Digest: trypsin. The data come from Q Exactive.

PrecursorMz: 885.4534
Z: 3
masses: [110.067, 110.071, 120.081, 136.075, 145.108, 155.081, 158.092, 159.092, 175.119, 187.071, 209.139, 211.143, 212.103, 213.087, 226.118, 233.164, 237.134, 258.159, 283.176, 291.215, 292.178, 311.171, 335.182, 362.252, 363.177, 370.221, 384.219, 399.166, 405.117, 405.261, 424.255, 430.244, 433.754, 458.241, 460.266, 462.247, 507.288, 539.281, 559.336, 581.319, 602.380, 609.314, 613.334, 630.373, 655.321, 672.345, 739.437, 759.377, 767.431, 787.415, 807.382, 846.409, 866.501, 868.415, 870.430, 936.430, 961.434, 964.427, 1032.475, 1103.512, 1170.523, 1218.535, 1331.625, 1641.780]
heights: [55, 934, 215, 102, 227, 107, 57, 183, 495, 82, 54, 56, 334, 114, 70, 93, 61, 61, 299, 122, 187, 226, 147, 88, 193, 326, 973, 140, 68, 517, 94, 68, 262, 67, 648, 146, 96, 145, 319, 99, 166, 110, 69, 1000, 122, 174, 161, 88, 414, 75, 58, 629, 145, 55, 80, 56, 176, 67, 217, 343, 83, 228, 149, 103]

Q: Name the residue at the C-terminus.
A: R, arginine.

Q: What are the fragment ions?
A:
- 110.071: imm. H
- 120.081: imm. F
- 145.108: tag ion
- 155.081: int(PG)
- 158.092: y1-NH3
- 159.092: imm. W
- 175.119: y1
- 187.071: int(DA)
- 209.139: int(HV-CO)
- 211.143: int(LP)
- 212.103: int(PGG)
- 213.087: int(PD)
- 226.118: int(PGA)
- 237.134: int(HV)
- 292.178: b1
- 311.171: int(PGGV)
- 363.177: int(PGAH)
- 384.219: b6^2+
- 399.166: int(PDW)
- 405.261: b2
- 424.255: int(PGGVL)
- 433.754: b7^2+
- 460.266: y3
- 462.247: int(PGAHV)
- 507.288: b8^2+
- 539.281: int(PGGVLD)
- 559.336: b4
- 602.380: a5
- 609.314: int(PGAHVF)
- 630.373: b5
- 655.321: y5-NH3
- 672.345: y5
- 739.437: a6
- 759.377: y6
- 767.431: b6
- 846.409: y7
- 866.501: b7
- 961.434: y8
- 1032.475: y9
- 1103.512: y10
- 1218.535: y11
- 1331.625: y12
- 1641.780: y16

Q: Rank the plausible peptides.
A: (+144.10)-FLPGAHVFPGGVLDAADSSPDWVR (almost certain)